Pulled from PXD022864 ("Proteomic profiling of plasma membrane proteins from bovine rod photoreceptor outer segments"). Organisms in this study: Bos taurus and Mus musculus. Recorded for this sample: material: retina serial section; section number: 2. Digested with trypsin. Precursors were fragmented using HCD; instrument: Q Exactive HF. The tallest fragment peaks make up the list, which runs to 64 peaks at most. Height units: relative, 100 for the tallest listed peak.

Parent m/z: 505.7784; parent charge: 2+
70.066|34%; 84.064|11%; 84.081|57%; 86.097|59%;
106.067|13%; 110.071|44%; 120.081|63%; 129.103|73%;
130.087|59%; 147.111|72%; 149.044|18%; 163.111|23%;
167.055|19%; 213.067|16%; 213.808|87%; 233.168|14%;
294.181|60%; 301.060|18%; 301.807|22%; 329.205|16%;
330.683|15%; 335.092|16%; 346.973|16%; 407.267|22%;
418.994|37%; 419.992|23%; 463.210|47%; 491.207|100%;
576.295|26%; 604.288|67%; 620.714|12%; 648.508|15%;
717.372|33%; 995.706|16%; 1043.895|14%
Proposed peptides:
- C[+39.9949]PLHIIFK, probability 70%
Measured neutral mass: 1009.542 Da
Peak identities: b4 (491.207), y1-H2O (129.103), y1 (147.111), b5 (604.288), F immonium (120.081), y2 (294.181), y1-NH3 (130.087), L/I immonium (86.097), K-NH3 immonium (84.081), a4 (463.210), H immonium (110.071), P immonium (70.066), b6 (717.372), a5 (576.295), y3 (407.267), a2 (213.067), y5++ (329.205)